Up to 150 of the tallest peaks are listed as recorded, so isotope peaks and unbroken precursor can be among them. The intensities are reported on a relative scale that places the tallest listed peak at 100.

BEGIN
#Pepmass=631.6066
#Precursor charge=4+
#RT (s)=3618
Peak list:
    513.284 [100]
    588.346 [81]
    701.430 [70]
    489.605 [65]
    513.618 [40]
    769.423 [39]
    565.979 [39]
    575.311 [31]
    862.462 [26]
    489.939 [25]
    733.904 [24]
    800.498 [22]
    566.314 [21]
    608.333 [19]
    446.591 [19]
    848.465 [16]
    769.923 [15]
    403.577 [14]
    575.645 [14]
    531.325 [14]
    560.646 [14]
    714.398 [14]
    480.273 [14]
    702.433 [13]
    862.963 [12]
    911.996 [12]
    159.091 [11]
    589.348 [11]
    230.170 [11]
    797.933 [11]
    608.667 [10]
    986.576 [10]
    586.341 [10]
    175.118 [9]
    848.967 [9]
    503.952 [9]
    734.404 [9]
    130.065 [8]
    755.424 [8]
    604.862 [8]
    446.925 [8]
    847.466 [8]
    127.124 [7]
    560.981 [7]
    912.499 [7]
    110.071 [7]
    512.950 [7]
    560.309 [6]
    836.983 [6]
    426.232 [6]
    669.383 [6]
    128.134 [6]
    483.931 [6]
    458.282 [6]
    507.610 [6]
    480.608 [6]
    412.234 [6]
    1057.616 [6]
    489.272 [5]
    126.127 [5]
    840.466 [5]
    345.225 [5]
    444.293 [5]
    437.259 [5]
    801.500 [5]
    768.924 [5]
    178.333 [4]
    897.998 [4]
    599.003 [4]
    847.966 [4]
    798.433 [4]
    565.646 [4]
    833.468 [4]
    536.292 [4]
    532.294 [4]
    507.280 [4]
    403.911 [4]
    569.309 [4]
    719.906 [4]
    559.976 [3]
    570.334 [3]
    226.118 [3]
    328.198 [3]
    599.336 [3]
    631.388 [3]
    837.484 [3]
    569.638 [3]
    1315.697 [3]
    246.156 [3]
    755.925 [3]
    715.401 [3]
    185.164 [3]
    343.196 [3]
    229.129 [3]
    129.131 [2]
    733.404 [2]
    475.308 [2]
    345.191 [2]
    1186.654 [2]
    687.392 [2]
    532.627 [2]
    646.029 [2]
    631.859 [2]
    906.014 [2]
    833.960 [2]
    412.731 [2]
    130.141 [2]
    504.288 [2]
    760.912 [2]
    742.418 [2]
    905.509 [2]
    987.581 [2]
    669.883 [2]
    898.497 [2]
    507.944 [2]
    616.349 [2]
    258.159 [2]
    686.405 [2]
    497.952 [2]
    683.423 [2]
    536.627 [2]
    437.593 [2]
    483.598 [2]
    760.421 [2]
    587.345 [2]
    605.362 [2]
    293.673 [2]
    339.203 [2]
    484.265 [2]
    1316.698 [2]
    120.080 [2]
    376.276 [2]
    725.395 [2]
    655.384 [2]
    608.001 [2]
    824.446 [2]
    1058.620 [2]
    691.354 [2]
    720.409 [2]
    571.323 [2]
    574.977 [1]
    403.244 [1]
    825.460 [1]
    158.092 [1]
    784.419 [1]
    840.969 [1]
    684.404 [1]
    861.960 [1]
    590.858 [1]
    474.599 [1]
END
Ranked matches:
1. (+229.16)-DIQQHK(+229.16)EEAWVIGSVVAR - secure
Mods: a TMT 6/10/11-plex tag on the N-terminus and a TMT 6/10/11-plex tag on K6
Formula: C107[13C]8H185N29[15N]2O32
Backbone bonds with an ion: 16 of 17
Precursor neutral mass: 2522.397 Da
Order not shown by the fragments: D1-I2
Explained peaks: 175.12 is y1; 246.16 is y2; 345.23 is y3; 444.29 is y4; 531.33 is y5; 588.35 is y6; 701.43 is y7; 800.50 is y8; 986.58 is y9; 1057.62 is y10; 1186.65 is y11; 1315.70 is y12; 836.98 is y13++; 905.51 is y14++; 458.28 is b2; 586.34 is b3; 714.40 is b4; 426.23 is b5++; 604.86 is b6++; 403.58 is b6+++; 669.38 is b7++; 446.59 is b7+++; 733.90 is b8++; 489.61 is b8+++; 769.42 is b9++; 513.28 is b9+++; 862.46 is b10++; 575.31 is b10+++; 912.00 is b11++; 608.33 is b11+++; 646.03 is b12+++; 158.09 is y1-NH3; 229.13 is y2-NH3; 328.20 is y3-NH3; 570.33 is y6-H2O; 571.32 is y6-NH3; 683.42 is y7-H2O; 684.40 is y7-NH3; 569.31 is b3-NH3; 725.40 is b8-NH3++; 760.42 is b9-H2O++; 760.91 is b9-NH3++; 686.41 is a4; 343.20 is GSVV internal; 616.35 is K(+229.16)EE internal; 687.39 is K(+229.16)EEA internal; 110.07 is immonium H; 159.09 is immonium W; 230.17 is whole tag; 126.13 is tag reporter; 127.12 is tag reporter; 128.13 is tag reporter; 129.13 is tag reporter; 130.14 is tag reporter; 403.91 is b6+++ 13C; 446.93 is b7+++ 13C; 489.94 is b8+++ 13C; 513.62 is b9+++ 13C; 575.65 is b10+++ 13C; 587.35 is b3 13C; 589.35 is y6 13C; 605.36 is b6++ 13C; 608.67 is b11+++ 13C; 669.88 is b7++ 13C; 702.43 is y7 13C; 715.40 is b4 13C; 734.40 is b8++ 13C; 769.92 is b9++ 13C; 801.50 is y8 13C; 837.48 is y13++ 13C; 862.96 is b10++ 13C; 906.01 is y14++ 13C; 912.50 is b11++ 13C; 987.58 is y9 13C; 1058.62 is y10 13C; 1316.70 is y12 13C

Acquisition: Source species: Homo sapiens. Digestion enzyme: trypsin. The measurements used Orbitrap Fusion Lumos as the mass spectrometer and HCD for fragmentation.